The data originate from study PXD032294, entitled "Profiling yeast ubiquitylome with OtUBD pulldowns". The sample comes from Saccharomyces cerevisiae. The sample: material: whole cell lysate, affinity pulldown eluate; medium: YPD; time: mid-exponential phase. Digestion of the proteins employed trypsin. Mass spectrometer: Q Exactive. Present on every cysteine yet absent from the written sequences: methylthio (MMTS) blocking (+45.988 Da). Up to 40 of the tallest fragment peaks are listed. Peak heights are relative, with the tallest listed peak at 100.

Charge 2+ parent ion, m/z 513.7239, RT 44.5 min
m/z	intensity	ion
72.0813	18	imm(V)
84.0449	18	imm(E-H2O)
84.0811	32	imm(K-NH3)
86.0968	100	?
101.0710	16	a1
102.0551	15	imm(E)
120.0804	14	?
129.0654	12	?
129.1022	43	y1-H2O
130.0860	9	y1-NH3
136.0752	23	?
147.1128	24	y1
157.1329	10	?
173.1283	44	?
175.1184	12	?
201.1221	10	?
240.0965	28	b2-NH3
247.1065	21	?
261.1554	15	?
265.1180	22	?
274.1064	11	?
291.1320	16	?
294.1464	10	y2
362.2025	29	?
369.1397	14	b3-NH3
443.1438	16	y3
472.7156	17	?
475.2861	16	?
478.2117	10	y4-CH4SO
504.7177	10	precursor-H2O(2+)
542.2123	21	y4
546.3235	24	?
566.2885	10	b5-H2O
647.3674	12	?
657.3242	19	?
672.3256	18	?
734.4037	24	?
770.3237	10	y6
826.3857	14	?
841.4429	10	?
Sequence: QQEVVCM[+15.9949]K, very high
Mods: oxidation on M7; Molecular formula: C40H71N11O14S3; Calculated monoisotopic mass: 1025.4344 Da; Cleavages seen: 5 of 7; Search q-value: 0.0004; Organism: Saccharomyces cerevisiae; Neutral mass: 1025.433 Da; Residues whose order the peaks leave open: E3-V4
Looks chimeric with: EYSTAITGGK/2 at m/z 513.76, with y3 261.1554, y4 362.2025, y5 475.2861, y6 546.3235, y7 647.3674, y8 734.4037